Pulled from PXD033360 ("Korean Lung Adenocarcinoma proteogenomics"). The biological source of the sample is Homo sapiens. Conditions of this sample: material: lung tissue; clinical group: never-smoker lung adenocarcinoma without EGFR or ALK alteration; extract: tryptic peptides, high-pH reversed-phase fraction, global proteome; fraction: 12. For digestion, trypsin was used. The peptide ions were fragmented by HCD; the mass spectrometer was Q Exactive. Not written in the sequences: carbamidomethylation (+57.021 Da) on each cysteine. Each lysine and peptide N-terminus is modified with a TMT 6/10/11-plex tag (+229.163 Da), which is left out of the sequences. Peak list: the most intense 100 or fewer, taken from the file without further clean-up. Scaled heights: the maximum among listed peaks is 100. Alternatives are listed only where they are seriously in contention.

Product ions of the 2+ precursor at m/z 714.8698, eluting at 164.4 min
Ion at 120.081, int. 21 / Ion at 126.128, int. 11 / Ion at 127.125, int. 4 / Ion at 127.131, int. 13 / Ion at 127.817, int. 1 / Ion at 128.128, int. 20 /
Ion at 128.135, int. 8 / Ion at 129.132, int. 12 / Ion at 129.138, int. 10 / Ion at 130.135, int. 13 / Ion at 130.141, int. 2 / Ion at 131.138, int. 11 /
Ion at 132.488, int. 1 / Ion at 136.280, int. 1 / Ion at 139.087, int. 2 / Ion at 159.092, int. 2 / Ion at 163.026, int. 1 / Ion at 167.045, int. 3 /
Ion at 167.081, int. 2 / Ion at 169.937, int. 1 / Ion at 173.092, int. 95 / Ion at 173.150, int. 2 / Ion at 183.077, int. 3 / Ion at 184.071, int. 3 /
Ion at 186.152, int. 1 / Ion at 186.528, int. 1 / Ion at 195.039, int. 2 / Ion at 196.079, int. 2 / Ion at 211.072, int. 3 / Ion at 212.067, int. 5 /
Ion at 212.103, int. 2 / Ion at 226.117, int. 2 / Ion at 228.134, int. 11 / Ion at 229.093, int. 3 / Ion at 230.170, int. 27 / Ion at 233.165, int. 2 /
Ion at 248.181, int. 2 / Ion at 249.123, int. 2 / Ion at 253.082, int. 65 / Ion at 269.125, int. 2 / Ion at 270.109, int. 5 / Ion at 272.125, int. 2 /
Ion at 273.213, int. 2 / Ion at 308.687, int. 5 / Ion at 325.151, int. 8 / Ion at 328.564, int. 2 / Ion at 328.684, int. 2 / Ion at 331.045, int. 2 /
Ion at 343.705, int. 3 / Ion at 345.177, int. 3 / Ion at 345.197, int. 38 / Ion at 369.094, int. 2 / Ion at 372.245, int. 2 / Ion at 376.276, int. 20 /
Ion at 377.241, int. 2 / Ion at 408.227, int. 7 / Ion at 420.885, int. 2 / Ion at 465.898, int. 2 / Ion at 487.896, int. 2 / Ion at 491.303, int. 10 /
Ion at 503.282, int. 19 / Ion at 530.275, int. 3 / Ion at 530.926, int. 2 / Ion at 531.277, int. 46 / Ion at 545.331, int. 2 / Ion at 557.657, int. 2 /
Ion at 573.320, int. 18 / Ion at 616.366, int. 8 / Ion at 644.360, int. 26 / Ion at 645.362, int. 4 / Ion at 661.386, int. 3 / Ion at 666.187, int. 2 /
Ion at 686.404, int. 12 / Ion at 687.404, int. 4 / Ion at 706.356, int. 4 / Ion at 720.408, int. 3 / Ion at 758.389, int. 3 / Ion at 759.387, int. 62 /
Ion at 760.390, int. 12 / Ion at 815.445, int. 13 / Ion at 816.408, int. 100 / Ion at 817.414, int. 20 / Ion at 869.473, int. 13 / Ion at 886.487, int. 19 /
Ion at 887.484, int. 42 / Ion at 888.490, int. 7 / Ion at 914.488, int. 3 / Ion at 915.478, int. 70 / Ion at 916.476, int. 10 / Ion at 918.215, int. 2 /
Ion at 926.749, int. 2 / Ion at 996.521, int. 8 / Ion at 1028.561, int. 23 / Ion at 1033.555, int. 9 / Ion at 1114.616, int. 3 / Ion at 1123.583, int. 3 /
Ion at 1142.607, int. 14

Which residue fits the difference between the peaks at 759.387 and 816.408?
Observed difference: 57.021. Matching residue: glycine (G). Residue mass: 57.021.

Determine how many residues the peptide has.
11 residues in total.

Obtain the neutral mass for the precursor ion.
Result 1427.725 Da; calc: (m/z − 1.00728) × 2.

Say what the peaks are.
173.092,y2+
345.197,b1+
531.277,b2+
644.360,b3+
759.387,b4+
816.408,b5+
915.478,b6+
1028.561,b7+
1142.607,b8+
269.125,y3-H2O+
270.109,y3-NH3+
503.282,a2+
616.366,a3+
887.484,a6+
1114.616,a8+
706.356,p-NH3++
212.103,int(NP)
228.134,int(LN)
229.093,int(NN)
272.125,int(DGV)
159.092,imm. W
230.170,intact tag
126.128,reporter ion
127.125,reporter ion
127.131,reporter ion
128.128,reporter ion
128.135,reporter ion
129.132,reporter ion
129.138,reporter ion
130.135,reporter ion
130.141,reporter ion
131.138,reporter ion
645.362,b3+ M+1
760.390,b4+ M+1
817.414,b5+ M+1
888.490,a6+ M+1
916.476,b6+ M+1

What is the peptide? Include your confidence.
DWIDGVLNNPG [99%]

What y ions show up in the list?
y2.